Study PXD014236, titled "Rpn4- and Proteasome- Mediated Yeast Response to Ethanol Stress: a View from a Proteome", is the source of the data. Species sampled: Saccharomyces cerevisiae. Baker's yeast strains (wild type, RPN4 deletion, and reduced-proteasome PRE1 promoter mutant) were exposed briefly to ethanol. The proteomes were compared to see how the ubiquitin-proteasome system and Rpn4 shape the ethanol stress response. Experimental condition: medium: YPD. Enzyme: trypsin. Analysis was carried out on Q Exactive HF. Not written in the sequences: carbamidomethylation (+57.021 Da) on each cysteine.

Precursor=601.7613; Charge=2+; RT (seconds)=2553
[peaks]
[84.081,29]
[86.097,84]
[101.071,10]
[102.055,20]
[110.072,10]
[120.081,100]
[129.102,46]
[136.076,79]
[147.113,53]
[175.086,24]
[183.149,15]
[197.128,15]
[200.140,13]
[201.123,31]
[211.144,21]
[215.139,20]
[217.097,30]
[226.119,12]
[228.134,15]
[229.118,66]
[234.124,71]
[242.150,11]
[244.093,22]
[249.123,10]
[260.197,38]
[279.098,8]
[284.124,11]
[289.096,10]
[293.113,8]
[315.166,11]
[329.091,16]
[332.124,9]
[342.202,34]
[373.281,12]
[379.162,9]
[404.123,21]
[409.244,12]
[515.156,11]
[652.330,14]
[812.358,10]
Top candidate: NFECGADYVK [likely, 65%]
Measured neutral mass: 1201.508 Da
Explained peaks: y1 147.113; y3 409.244; y6 652.330; y7 812.358; y1-H2O 129.102; a2 234.124; int(GAD) 244.093; int(CGA) 289.096; int(CGAD) 404.123; imm(K-NH3) 84.081; imm(E) 102.055; imm(F) 120.081; imm(Y) 136.076